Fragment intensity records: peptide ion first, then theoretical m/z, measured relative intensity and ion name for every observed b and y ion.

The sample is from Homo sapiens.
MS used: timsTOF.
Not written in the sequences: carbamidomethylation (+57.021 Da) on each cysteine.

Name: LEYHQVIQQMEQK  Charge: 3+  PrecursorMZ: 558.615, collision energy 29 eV
243.1339 38 b2
275.1714 51 y2
332.1602 37 y5++
336.1610 59 b5++
396.1895 81 y6++
404.2140 51 y3
442.2372 100 b7++
535.2545 35 y4
543.2562 24 b4
566.2950 83 y9++
570.2958 46 b9++
634.8244 56 y10++
663.3130 52 y5
671.3148 19 b5
716.3561 41 y11++
770.3832 96 b6
780.8774 84 y12++
791.3716 44 y6
883.4672 28 b7
904.4557 46 y7
1003.5241 19 y8
1011.5258 26 b8
1131.5826 36 y9
1139.5844 27 b9

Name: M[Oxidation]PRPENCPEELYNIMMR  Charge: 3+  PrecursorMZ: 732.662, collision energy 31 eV
306.1594 68 y2
332.6671 69 y5++
371.1711 32 b6++
401.1966 22 b3
414.1988 15 y6++
437.1999 25 y3
451.1864 83 b7++
499.7128 44 b8++
535.2621 61 y8++
550.2840 59 y4
564.2341 34 b9++
599.7834 17 y9++
627.2919 41 b5
628.7554 100 b10++
648.3098 100 y10++
664.3269 70 y5
685.2974 88 b11++
728.3251 64 y11++
741.3348 29 b6
766.8290 30 b12++
827.3903 87 y6
880.3925 16 b14++
898.3942 62 y14++
901.3655 50 b7
940.4743 67 y7
945.9128 34 b15++
998.4183 23 b8
1024.9712 40 y16++
1069.5168 25 y8
1127.4608 61 b9
1198.5594 38 y9
1256.5034 28 b10
1295.6123 29 y10

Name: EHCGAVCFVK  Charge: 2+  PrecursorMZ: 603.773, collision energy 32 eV
267.1088 51 b2
393.2496 18 y3
427.1394 24 b3
553.2803 100 y4
555.1980 43 b5
652.3487 58 y5
654.2664 37 b6
723.3858 24 y6
780.4073 94 y7
814.2971 39 b7
940.4379 53 y8
961.3655 26 b8
1060.4340 43 b9

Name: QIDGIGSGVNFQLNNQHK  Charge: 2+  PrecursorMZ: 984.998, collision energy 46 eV
414.1983 57 b4
526.2732 27 y4
527.2824 36 b5
584.3038 100 b6
671.3359 39 b7
728.3574 55 b8
753.4002 46 y6
827.4258 65 b9
881.4588 22 y7
941.4687 41 b10
1088.5371 36 b11
1241.6385 28 y10
1298.6600 24 y11
1329.6797 78 b13
1442.7135 28 y13
1443.7227 40 b14